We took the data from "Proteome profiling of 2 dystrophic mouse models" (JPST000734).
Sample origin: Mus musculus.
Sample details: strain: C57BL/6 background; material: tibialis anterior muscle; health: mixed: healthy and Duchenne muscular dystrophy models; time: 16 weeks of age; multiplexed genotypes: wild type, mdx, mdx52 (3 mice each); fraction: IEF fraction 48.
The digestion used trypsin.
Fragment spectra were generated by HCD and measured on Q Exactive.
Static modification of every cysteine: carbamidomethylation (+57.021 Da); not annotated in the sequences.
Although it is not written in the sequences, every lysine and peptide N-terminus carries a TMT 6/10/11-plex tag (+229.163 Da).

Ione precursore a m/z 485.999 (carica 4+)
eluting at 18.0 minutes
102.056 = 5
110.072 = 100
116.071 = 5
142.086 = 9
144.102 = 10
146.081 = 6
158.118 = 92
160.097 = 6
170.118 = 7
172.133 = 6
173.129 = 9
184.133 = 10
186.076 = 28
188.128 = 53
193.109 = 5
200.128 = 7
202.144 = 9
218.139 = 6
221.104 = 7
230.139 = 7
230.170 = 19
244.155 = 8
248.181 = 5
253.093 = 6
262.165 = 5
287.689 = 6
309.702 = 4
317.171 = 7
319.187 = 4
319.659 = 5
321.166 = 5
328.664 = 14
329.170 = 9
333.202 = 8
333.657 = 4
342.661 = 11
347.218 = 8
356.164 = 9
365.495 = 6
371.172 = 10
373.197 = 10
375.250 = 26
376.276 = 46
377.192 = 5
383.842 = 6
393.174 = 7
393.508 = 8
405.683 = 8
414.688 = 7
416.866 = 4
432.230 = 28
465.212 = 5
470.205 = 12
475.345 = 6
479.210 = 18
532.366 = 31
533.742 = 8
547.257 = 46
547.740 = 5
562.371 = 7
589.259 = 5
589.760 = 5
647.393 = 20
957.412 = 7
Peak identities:
102.06 immonium E
110.07 immonium H
230.17 whole tag
253.09 int DH
333.66 b4-H2O^2+
342.66 b4^2+
365.50 b8^3+
371.17 b5^2+
376.28 y1
405.68 b6-H2O^2+
414.69 b6^2+
432.23 b2
470.21 b7-H2O^2+
475.35 y2
479.21 b7^2+
532.37 y3
547.26 b3
547.74 b8^2+
589.26 b9-H2O^2+
589.76 b9-H2O^2+ iso1
647.39 y4
957.41 b7
Best hit: SDDHGSEHTVDGVK (confidence 0.99)
PTMs: only the fixed ones
Matched intensity: 47%
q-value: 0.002
Protein match: Carbonic anhydrase 3 (Ca3, P16015)
Measured neutral mass: 1939.967 Da
Residues whose order the peaks leave open: S1-D2, T9-V10